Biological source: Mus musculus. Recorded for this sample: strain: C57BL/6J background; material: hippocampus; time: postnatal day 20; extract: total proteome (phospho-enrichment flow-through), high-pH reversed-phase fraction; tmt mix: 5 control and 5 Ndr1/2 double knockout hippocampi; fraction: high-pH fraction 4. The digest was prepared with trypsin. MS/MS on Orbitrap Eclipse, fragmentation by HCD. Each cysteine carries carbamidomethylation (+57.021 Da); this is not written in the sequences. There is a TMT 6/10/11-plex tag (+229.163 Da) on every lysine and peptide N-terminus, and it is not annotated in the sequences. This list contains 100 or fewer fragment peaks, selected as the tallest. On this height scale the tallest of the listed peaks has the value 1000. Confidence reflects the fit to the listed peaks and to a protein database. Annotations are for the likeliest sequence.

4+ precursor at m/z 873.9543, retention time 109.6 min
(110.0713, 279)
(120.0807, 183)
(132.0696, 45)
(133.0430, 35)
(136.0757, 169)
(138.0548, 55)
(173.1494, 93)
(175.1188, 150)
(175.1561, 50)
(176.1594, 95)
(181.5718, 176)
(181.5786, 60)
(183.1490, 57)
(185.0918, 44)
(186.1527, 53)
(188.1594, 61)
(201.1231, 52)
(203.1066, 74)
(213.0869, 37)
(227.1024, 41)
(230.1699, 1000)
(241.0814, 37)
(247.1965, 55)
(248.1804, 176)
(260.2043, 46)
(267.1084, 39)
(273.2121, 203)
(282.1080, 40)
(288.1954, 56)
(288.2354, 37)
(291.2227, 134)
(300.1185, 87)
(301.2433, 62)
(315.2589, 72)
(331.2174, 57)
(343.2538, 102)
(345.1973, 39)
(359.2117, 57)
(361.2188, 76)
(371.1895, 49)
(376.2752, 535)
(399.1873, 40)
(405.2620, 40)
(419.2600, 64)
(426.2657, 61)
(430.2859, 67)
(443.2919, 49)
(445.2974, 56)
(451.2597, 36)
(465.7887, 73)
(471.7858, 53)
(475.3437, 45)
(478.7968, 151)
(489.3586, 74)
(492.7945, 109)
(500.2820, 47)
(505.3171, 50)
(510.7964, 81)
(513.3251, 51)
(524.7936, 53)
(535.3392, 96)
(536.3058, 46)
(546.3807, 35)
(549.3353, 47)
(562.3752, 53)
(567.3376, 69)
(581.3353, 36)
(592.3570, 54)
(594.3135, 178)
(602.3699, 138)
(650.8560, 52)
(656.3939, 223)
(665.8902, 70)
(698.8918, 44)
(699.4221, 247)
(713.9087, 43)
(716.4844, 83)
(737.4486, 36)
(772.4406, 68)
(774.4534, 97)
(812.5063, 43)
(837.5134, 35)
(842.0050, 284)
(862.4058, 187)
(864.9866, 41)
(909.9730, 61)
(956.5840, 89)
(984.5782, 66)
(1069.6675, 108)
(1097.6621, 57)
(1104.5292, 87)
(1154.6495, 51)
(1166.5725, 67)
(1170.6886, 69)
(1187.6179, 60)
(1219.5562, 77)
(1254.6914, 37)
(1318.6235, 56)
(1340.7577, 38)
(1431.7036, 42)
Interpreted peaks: 120.0807 (imm. F) | 136.0757 (imm. Y) | 230.1699 (cleaved tag) | 282.1080 (int(PSD-H2O)) | 300.1185 (int(PSD)) | 376.2752 (y1) | 399.1873 (int(PSDV)) | 426.2657 (b2-NH3) | 443.2919 (b2) | 451.2597 (b6++) | 500.2820 (int(IRTE)) | 505.3171 (y2) | 524.7936 (b7++) | 581.3353 (b8++) | 602.3699 (y3) | 656.3939 (y9++) | 699.4221 (y4) | 713.9087 (y10++) | 737.4486 (b5-NH3) | 812.5063 (y5) | 837.5134 (b6-CH4SO) | 909.9730 (y13++) | 984.5782 (b7-CH4SO) | 1097.6621 (b8-CH4SO) | 1166.5725 (y18++)
ID: GRPITM(ox)FIPSDVDNYDDIRTELPPEK, probable
Modified residues: oxidation on M6; Formula: C149[13C]8H248N36[15N]2O49S; Monoisotopic mass: 3491.8012 Da; Error: -3.8 ppm; Matched intensity: 37%; Bond coverage: 12 of 25; Species: Mus musculus; Precursor neutral mass: 3491.788 Da; Residues whose order the peaks leave open: G1-R2, P3-M6, P9-D13, N14-D16, I18-E21